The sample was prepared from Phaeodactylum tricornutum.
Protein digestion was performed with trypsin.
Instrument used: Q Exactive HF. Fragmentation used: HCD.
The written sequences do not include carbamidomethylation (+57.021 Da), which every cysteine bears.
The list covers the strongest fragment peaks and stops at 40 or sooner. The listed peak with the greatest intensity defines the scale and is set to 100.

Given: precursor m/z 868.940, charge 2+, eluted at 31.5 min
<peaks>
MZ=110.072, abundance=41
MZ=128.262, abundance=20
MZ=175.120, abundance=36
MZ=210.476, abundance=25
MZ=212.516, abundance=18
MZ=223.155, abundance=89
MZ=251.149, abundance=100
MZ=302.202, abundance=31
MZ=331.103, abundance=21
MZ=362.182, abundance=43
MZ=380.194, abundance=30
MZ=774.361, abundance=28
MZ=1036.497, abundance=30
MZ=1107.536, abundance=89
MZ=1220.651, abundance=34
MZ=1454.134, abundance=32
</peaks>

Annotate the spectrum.
251.149,b2
1107.536,y10
223.155,a2
362.182,b3-18
110.072,imm(H)
175.120,y1
1220.651,y11
1036.497,y9
380.194,b3
774.361,y7

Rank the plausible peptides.
HLEHIAVYGEGNELR
Posterior probability: 0.99

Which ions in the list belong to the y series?
y1, y7, y9, y10 and y11.

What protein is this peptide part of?
Glutamine synthetase (PTTT1_LOCUS15412, A0A8J9X178), residues 238 to 252.